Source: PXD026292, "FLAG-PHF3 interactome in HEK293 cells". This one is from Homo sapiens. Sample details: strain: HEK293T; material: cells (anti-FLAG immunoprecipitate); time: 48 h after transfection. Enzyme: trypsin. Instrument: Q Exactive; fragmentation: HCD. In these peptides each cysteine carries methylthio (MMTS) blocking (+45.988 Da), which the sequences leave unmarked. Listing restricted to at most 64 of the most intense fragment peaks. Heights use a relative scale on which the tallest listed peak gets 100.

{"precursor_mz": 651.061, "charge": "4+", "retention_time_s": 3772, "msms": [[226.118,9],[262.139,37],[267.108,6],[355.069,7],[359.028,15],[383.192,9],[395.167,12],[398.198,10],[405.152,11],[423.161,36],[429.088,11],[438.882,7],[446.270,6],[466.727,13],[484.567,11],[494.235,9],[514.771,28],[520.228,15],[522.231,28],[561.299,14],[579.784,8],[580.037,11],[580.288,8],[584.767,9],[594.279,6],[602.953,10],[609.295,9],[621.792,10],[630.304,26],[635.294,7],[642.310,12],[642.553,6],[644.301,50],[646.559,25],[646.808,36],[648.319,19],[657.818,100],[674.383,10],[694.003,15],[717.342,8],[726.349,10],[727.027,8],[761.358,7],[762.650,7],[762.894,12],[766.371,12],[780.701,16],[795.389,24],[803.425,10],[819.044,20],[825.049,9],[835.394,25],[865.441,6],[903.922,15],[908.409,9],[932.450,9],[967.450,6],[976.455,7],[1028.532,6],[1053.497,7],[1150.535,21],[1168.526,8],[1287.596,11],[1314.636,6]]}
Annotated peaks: 262.139 -> y2; 267.108 -> internal EH; 383.192 -> internal PGVE; 395.167 -> a4; 398.198 -> y6²⁺; 405.152 -> b4-H2O; 423.161 -> b4; 438.882 -> y11³⁺; 466.727 -> y7²⁺; 484.567 -> y12³⁺; 494.235 -> a5; 520.228 -> y4; 522.231 -> b5; 579.784 -> y19⁴⁺; 580.037 -> y19⁴⁺+i; 580.288 -> y19⁴⁺+2i; 602.953 -> b16³⁺; 609.295 -> y10²⁺; 630.304 -> y5-H2O; 635.294 -> b11-H2O²⁺; 644.301 -> b11²⁺; 646.559 -> prec-H2O⁴⁺; 646.808 -> prec-NH3⁴⁺; 648.319 -> y5; 657.818 -> y11²⁺; 694.003 -> y17³⁺; 717.342 -> y12-H2O²⁺; 726.349 -> y12²⁺; 727.027 -> y18³⁺; 761.358 -> b7-H2O; 780.701 -> b20³⁺; 795.389 -> y6; 819.044 -> b21³⁺; 835.394 -> b15²⁺; 903.922 -> b16²⁺; 908.409 -> b8; 932.450 -> y7; 967.450 -> y16-H2O²⁺; 976.455 -> y16²⁺; 1150.535 -> b10; 1287.596 -> b11; 1314.636 -> y11
Potential peptides:
1. TN(-17.03)SHVKEELEHPGVEHFKEEDK | likely